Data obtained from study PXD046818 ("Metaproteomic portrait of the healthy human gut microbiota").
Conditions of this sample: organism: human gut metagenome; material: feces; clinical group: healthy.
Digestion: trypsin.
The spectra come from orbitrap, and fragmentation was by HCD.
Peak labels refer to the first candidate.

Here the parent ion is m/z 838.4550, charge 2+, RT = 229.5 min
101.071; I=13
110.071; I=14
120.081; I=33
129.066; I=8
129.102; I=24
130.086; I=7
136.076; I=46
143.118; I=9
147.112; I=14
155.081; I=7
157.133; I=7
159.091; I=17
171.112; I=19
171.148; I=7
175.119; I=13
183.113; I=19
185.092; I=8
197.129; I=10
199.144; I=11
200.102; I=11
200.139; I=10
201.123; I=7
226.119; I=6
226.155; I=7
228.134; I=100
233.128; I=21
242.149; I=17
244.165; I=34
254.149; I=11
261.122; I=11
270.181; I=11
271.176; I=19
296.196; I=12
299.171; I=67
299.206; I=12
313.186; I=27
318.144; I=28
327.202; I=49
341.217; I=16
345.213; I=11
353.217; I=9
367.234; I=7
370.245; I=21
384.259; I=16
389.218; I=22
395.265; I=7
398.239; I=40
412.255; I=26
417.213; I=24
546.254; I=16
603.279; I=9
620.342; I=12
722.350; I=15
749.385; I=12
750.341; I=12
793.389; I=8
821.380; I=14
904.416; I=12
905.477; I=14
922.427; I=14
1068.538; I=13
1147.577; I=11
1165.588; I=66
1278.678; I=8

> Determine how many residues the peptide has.
The peptide has 17 residues.

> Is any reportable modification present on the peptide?
None.

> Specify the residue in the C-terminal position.
Lysine [K].

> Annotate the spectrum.
b3 228.13
y11 1165.59
b4 327.20
Imm-Y 136.08
b5 398.24
y2 244.17
Imm-F 120.08
int PYG 318.14
int PYGV 417.21
y1-H2O 129.10
int PY-CO 233.13
a5 370.25
int AV 171.11
int PYGVE 546.25
int AVVA 341.22
y1 147.11
y9 905.48
a2 101.07
y10 1068.54
y6 620.34
a4 299.21
y7 749.39
y11-H2O 1147.58
int VV 199.14
int PY 261.12
int AVV 270.18
y3 345.21
a3 200.14
int AV-CO 143.12
int PYGVEG 603.28
y12 1278.68
b2 129.07
y1-NH3 130.09
y2-H2O 226.16
int VV-CO 171.15

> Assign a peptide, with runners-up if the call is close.
GAVVALPYGVEGFATPK
How sure: 0.99
Close rivals: none

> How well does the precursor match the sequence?
That is an error of -1.6 ppm, since the calculated m/z is 838.4563.

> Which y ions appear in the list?
y1, y2, y3, y6, y7, y9, y10, y11 and y12.

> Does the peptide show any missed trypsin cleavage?
The peptide contains none.

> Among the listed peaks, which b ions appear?
b2, b3, b4 and b5.